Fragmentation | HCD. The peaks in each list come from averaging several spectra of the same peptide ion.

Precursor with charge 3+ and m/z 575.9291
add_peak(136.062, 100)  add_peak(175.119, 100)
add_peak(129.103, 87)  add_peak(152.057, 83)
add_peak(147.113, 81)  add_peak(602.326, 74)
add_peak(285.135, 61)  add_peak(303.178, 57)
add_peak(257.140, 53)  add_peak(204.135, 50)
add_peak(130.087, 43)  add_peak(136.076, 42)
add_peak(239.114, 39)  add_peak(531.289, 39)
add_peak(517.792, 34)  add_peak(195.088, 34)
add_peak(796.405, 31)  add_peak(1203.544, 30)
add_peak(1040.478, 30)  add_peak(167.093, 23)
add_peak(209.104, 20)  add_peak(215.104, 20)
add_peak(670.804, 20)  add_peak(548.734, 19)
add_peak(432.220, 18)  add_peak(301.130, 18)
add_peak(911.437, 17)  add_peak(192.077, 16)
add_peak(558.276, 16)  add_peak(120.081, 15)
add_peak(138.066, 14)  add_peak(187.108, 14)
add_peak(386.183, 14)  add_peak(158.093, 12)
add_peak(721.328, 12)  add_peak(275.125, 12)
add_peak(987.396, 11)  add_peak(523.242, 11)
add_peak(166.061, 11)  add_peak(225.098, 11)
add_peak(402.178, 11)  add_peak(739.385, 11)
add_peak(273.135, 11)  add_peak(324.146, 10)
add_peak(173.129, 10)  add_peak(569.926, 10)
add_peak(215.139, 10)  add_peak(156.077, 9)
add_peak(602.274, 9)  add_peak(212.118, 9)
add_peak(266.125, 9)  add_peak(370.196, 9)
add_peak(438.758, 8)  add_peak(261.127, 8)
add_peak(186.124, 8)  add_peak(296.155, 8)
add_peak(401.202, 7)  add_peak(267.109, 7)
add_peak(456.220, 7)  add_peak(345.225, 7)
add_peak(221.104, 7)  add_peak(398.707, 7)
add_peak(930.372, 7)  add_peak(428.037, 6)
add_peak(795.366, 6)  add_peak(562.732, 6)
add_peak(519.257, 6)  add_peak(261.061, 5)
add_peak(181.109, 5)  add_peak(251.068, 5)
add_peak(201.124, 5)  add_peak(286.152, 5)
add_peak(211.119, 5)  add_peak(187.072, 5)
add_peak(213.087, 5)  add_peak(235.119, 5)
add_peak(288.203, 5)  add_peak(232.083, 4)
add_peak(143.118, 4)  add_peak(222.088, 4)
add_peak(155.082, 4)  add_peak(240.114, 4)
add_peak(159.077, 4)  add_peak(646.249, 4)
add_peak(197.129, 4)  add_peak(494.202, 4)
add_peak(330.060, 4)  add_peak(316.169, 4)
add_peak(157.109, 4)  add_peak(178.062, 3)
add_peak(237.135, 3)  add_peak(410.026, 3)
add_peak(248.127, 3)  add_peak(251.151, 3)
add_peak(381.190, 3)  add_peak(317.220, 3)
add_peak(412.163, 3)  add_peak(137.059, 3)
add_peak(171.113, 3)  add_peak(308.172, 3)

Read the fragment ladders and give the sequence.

Precursor m/z 575.9291 at 3+ works out to 1724.765 Da neutral mass.

Stepping through the y ions from the C-terminus, beginning from water plus a proton (19.018):
y1 175.119: +156.101 = R
y2 303.178: +128.059 = Q
y3 432.220: +129.042 = E
y4 531.289: +99.069 = V
y5 602.326: +71.037 = A
y6 739.385: +137.059 = H
y7 796.405: +57.020 = G
y8 911.437: +115.032 = maybe D
y9 1040.478: +129.041 = E
y10 1203.544: +163.066 = Y
Interval from the last y ion to the full peptide (MH+): 522.23 = unidentified residues

Take a proton (1.007) as the start and read the b series from the N-terminus:
b2 285.135: +284.128 = a gap (could be F + H, in either order)
b3 386.183: +101.048 = T
b4 523.242: +137.059 = H
b ion 930.372: +407.130 = unidentified residues
b ion 987.396: +57.024 = G

From these steps alone: <284.128>THYE<115.032>GHAVEQR.

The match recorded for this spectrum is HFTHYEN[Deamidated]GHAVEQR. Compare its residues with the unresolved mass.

HF accounts for the 284.128 gap (calc. 284.127).
N[Deamidated] accounts for the 115.032 gap (calc. 115.027).
The peptide's calculated mass is 1724.766 Da.

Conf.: 0.99
Peak labels:
  175.119 y(1)
  303.178 y(2)
  432.220 y(3)
  531.289 y(4)
  602.326 y(5)
  739.385 y(6)
  370.196 y(6)²⁺
  796.405 y(7)
  398.707 y(7)²⁺
  911.437 y(8)
  456.220 y(8)²⁺
  1040.478 y(9)
  1203.544 y(10)
  602.274 y(10)²⁺
  670.804 y(11)²⁺
  721.328 y(12)²⁺
  285.135 b(2)
  386.183 b(3)
  523.242 b(4)
  930.372 b(7)
  987.396 b(8)
  494.202 b(8)²⁺
  562.732 b(9)²⁺
  157.109 y(1)-H2O
  158.093 y(1)-NH3
  286.152 y(2)-NH3
  257.140 a(2)
  569.926 parent-H2O³⁺
  143.118 AV-CO internal
  167.093 GH-CO internal
  171.113 AV internal
  181.109 HA-CO internal
  195.088 GH internal
  209.104 HA internal
  211.119 TH-CO internal
  221.104 TH-H2O internal
  239.114 TH internal
  266.125 GHA internal
  273.135 HY-CO internal
  301.130 HY internal
  308.172 HAV internal
  402.178 THY internal
  120.081 imm. F
  136.076 imm. Y
  240.114 TH internal 13C